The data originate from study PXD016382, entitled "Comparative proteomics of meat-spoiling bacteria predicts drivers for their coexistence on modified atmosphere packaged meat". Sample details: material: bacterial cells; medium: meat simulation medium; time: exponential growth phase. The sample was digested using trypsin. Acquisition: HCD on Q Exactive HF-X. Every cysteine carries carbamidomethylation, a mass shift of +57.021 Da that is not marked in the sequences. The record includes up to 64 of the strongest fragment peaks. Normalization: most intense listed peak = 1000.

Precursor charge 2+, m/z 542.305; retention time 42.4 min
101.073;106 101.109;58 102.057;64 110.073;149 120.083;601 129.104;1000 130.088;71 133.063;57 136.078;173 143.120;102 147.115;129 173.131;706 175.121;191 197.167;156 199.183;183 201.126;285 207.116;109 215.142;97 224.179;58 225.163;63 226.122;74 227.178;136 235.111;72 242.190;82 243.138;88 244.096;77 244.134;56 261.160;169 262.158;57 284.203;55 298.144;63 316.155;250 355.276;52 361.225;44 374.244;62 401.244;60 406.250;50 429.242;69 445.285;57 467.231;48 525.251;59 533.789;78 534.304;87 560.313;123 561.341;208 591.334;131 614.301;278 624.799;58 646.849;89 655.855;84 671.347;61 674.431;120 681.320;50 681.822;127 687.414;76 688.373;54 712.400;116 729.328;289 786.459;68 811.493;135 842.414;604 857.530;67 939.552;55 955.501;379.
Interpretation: KLIDFYER, confident, 99%
Molecular formula: C51H78N12O14
Calculated monoisotopic mass: 1082.5760 Da
Explained intensity: 32%
Bond coverage: 6 of 7
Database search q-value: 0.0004
Protein match: 6-phospho-beta-glucosidase (RAK27_02795, A0AAW9JQ21)
Location: 157-164
Order taken from the database: Y6-E7
Annotation:
101.109: a1
102.057: immonium E
120.083: immonium F
136.078: immonium Y
175.121: y1
224.179: b2-H2O
225.163: b2-NH3
242.190: b2
355.276: b3
467.231: y3
533.789: parent-NH3²⁺
614.301: y4
729.328: y5
842.414: y6
955.501: y7
Further peaks fit a co-eluting peptide: FSEEKVEHFNNLQDALNK, charge 4, m/z 541.28; its peaks: y1 147.115, b2 235.111, y2 261.160, y3 374.244, y4 445.285, y5 560.313, y6 688.373